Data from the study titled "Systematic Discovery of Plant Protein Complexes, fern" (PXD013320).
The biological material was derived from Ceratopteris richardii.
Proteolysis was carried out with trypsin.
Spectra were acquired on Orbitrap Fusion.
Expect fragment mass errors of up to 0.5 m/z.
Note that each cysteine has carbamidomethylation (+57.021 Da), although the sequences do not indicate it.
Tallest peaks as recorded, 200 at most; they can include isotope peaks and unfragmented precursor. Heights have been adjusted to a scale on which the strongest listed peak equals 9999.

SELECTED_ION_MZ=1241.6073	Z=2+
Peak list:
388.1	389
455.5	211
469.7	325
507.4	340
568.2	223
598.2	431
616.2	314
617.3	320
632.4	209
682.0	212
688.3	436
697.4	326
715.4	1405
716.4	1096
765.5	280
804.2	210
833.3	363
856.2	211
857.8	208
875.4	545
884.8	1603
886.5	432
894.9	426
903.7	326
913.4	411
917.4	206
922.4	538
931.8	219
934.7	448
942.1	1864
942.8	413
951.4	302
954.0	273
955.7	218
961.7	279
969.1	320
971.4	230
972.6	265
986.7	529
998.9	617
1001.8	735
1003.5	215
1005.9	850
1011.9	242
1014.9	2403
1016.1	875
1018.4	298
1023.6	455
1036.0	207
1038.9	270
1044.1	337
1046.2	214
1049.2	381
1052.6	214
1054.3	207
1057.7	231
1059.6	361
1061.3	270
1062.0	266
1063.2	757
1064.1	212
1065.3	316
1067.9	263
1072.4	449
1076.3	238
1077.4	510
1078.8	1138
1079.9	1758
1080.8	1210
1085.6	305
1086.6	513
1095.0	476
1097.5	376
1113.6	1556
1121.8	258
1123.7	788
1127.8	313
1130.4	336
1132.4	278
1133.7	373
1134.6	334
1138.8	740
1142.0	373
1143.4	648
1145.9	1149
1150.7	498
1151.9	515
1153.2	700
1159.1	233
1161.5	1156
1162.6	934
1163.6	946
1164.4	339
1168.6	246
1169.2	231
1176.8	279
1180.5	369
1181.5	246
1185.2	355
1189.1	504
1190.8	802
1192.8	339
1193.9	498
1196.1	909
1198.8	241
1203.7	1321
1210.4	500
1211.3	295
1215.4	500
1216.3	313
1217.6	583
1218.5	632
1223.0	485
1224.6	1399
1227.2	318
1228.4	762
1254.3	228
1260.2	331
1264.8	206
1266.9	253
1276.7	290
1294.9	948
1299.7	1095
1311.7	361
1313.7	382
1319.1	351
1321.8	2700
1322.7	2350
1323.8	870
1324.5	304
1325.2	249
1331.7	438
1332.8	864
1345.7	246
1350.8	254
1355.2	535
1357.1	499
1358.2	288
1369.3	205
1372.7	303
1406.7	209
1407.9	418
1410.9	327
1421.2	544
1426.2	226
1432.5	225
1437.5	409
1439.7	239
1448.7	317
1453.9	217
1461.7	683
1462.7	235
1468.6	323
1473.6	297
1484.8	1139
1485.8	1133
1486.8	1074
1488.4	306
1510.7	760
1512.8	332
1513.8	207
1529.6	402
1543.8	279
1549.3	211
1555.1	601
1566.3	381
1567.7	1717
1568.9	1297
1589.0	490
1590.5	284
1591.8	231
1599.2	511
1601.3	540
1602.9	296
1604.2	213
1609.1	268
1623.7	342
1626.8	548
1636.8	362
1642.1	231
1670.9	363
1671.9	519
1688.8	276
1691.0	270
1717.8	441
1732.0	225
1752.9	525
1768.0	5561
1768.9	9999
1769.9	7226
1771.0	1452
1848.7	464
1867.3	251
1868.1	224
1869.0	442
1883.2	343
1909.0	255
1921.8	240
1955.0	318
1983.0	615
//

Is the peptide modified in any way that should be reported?
No modification to report.

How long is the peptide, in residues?
Peptide length = 20 residues.

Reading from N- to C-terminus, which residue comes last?
Lysine (K)

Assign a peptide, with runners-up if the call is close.
EVEEEVPWYGIEQEYTLLQK (0.98)

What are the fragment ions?
765.5 y6 | 1264.8 y10 | 1321.8 y11 +G | 1484.8 y12 +Y | 1670.9 y13 +W | 1768.0 y14 +P | 884.8 y14 2+ | 616.2 b5 | 715.4 b6 +V | 1161.5 b9 +PWY | 1331.7 b11 +GI | 1717.8 b14 +EQE | 697.4 b6-H2O | 1143.4 b9-H2O | 1313.7 b11-H2O | 1162.6 b9 M+1 | 1322.7 y11 M+1 | 1485.8 y12 M+1

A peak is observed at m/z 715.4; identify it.
m/z 715.4: b6, the first 6 residues (EVEEEV), charge 1+.

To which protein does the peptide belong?
Glutamine synthetase (KP509_21G070700, A0A8T2SBM8), residues 118 to 137.